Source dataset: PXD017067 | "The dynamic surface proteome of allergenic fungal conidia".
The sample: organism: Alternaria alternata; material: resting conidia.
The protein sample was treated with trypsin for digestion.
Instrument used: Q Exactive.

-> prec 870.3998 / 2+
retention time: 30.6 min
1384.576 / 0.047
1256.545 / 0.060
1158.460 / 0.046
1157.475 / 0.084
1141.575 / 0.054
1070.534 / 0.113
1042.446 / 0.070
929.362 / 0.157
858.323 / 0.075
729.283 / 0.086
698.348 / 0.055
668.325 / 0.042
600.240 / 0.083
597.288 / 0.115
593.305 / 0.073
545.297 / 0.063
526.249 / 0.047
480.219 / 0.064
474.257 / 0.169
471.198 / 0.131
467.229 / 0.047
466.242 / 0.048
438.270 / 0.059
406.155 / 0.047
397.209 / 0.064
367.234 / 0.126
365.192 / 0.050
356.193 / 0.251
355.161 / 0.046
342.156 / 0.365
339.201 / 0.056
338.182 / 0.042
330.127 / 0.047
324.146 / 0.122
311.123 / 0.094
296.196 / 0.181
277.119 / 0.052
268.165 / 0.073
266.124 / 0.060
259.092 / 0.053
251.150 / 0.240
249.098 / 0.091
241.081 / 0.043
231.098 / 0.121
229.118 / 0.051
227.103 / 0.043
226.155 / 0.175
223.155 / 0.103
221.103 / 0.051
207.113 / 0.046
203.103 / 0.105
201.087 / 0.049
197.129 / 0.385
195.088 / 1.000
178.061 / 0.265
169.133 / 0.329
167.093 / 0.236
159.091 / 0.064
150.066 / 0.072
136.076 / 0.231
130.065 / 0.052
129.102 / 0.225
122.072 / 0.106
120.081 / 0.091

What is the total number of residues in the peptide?
Peptide length = 15 residues.

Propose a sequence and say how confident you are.
GHFEEEEAIDVQHLS
P(correct): 0.99

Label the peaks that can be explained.
120.081 immonium F; 167.093 a2+; 195.088 b2+; 201.087 int(EA); 223.155 int(HL-CO); 229.118 int(ID); 231.098 int(EE-CO); 241.081 int(EE-H2O); 251.150 int(HL); 259.092 int(EE); 266.124 int(QH); 277.119 int(FE); 324.146 b3-H2O+; 330.127 int(EEA); 338.182 y3-H2O+; 342.156 b3+; 356.193 y3+; 365.192 int(VQH); 397.209 y7-H2O++; 466.242 y4-H2O+; 467.229 y4-NH3+; 471.198 b4+; 480.219 int(DVQH); 600.240 b5+; 698.348 y6+; 729.283 b6+; 858.323 b7+; 929.362 b8+; 1042.446 b9+; 1157.475 b10+; 1256.545 b11+